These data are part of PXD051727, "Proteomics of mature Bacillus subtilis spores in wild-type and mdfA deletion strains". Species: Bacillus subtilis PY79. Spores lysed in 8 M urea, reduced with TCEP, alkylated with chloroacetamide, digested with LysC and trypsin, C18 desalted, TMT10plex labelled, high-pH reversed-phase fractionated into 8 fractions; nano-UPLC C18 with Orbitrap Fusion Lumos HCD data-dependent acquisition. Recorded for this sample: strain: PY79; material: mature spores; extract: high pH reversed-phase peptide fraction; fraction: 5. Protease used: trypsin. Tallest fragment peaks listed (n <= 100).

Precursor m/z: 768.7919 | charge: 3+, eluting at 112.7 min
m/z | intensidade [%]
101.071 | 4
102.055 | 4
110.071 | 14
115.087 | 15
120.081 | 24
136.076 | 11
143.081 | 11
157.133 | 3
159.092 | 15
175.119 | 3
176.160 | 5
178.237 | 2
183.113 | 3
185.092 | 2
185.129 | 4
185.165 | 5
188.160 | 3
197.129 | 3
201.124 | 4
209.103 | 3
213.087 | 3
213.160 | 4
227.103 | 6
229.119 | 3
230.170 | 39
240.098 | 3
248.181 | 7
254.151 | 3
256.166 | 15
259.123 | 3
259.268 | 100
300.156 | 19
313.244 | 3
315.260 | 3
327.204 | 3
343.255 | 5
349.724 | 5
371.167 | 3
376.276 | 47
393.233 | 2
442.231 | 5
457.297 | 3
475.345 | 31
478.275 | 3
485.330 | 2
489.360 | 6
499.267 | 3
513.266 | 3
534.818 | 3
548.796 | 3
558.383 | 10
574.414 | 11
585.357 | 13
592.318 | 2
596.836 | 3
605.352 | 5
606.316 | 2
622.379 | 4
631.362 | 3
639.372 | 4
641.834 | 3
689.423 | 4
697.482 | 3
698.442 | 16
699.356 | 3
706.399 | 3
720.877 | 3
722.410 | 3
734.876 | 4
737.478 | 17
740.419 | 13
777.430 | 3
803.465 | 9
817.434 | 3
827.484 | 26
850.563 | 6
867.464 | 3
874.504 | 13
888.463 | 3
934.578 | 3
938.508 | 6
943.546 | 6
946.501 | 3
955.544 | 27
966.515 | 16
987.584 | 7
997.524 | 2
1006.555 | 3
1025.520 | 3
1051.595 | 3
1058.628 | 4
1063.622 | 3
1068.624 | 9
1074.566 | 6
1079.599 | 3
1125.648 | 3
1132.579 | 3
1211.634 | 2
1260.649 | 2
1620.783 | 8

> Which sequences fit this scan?
- (+229.16)-INQIEQLGTEVLYVVK(+229.16) - 0.99

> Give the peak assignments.
376.276,y1
475.345,y2
574.414,y3
737.478,y4
850.563,y5
343.255,b1
457.297,b2
585.357,b3
698.442,b4
827.484,b5
955.544,b6
1068.624,b7
1125.648,b8
938.508,b6-NH3
1051.595,b7-NH3
315.260,a1
101.071,imm. Q
102.055,imm. E
136.076,imm. Y
230.170,intact tag

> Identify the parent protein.
Bifunctional riboflavin kinase/FMN adenylyltransferase (ribC, P54575), residues 82 to 97.

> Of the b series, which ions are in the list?
b1, b2, b3, b4, b5, b6, b7 and b8.

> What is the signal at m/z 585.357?
The peak at m/z 585.357 is assigned to b3, which represents the first 3 residues (INQ), charge 1+.